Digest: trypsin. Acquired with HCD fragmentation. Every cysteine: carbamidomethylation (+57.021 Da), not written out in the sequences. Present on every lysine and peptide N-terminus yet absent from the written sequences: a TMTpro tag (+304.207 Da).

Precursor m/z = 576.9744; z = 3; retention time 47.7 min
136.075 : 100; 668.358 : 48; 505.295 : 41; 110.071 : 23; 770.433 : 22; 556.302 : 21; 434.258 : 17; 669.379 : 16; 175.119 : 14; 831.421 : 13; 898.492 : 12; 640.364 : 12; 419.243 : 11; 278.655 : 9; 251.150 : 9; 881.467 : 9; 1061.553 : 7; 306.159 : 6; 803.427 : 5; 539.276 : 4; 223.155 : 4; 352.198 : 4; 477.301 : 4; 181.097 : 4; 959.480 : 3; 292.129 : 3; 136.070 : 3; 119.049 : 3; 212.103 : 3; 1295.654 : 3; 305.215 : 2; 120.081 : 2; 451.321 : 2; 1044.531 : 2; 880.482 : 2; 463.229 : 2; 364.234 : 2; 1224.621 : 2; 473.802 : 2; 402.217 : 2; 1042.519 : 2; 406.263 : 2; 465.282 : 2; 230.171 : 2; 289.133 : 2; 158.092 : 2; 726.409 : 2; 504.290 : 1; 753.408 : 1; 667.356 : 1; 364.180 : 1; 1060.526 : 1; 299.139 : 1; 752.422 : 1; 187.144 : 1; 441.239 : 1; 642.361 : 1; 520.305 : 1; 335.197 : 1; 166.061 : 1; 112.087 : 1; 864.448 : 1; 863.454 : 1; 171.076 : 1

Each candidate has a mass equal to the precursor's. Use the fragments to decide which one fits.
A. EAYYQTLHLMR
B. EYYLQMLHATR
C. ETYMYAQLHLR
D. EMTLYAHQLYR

A, EAYYQTLHLMR. How many b and y ions does each candidate match? 17 for A, 3 for B, 3 for C and 3 for D.

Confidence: almost certain, 99%
Fragment assignments: y_1+ at 175.119; y_2+ at 306.159; y_3+ at 419.243; y_4+ at 556.302; y_4++ at 278.655; y_5++ at 335.197; y_6+ at 770.433; y_7+ at 898.492; y_8+ at 1061.553; y_9+ at 1224.621; y_10+ at 1295.654; b_1+ at 434.258; b_2+ at 505.295; b_3+ at 668.358; b_4+ at 831.421; b_5+ at 959.480; b_6+ at 1060.526; y_1-NH3+ at 158.092; y_2-NH3+ at 289.133; y_3-NH3+ at 402.217; y_4-NH3+ at 539.276; y_6-H2O+ at 752.422; y_6-NH3+ at 753.408; y_7-H2O+ at 880.482; y_7-NH3+ at 881.467; y_7-NH3++ at 441.239; y_8-NH3+ at 1044.531; b_6-H2O+ at 1042.519; a_1+ at 406.263; a_2+ at 477.301; a_3+ at 640.364; a_4+ at 803.427; internal LH-CO at 223.155; internal LH at 251.150; internal YQ at 292.129; internal TLH at 352.198; internal LHL at 364.234; internal TLHL at 465.282; imm H at 110.071; imm R-NH3 at 112.087; imm Y at 136.075; whole tag at 305.215